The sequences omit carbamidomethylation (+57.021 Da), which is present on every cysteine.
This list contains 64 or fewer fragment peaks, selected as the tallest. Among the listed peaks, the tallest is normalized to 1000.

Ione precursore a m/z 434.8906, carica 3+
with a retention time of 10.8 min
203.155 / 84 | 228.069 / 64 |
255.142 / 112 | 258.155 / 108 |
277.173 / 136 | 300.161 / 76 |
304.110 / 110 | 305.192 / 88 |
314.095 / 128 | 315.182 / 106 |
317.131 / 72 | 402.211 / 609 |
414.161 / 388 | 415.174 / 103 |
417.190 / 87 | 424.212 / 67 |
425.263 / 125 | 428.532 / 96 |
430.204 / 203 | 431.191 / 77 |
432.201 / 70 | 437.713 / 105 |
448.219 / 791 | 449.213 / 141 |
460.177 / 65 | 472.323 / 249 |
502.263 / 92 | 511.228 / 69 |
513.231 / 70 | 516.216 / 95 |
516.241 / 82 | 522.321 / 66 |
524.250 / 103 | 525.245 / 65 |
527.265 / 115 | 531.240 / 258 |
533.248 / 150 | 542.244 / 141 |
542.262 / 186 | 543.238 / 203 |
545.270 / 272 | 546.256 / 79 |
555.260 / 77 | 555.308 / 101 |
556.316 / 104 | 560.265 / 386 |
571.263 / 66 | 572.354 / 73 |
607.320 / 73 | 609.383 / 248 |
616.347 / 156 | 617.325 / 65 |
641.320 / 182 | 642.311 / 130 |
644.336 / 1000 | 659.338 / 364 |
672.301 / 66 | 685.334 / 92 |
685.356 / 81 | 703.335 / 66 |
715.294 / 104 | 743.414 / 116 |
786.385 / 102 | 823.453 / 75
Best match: unassigned
Precursor neutral mass: 1301.650 Da

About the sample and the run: The sample under study is from Homo sapiens. Protease: trypsin. Recorded on autoflex.